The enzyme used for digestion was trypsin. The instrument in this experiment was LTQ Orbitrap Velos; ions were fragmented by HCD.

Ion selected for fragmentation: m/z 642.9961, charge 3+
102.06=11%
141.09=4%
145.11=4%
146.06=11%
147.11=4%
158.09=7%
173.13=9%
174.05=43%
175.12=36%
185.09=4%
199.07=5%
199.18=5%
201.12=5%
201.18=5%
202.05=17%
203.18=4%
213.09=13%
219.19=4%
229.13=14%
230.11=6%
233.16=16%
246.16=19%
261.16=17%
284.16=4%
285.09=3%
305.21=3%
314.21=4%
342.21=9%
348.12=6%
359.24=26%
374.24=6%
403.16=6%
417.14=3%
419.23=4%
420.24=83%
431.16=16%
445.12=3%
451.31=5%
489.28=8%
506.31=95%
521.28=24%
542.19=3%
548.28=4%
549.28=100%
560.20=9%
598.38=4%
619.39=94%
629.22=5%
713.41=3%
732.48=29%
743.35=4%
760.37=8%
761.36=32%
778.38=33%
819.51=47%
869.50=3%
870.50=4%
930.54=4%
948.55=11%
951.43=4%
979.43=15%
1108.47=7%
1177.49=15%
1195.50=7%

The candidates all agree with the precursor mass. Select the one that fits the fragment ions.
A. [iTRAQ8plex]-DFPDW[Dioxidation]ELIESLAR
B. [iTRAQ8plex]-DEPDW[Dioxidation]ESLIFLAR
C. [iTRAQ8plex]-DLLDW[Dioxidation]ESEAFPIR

[iTRAQ8plex]-DEPDW[Dioxidation]ESLIFLAR (B).

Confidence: 0.90
Matched peaks:
b2: 549.28
y4: 506.31
y5: 619.39
b1: 420.24
y7: 819.51
y1: 175.12
b4: 761.36
y6: 732.48
y3: 359.24
a2: 521.28
y2: 246.16
internal IF: 261.16
internal IF-28: 233.16
internal PDW[Dioxidation]: 431.16
b5: 979.43
b7-18: 1177.49
y2-17: 229.13
internal PD: 213.09
E immonium: 102.06
y8: 948.55
internal SL-28: 173.13
internal EPDW[Dioxidation]: 560.20
y3-17: 342.21
y4-17: 489.28
b7: 1195.50
y1-17: 158.09
b6: 1108.47
internal W[Dioxidation]E: 348.12
internal LIF: 374.24
internal SL: 201.12
a5: 951.43
y8-18: 930.54
internal SLI: 314.21
b4-18: 743.35
internal PD-28: 185.09
whole tag: 305.21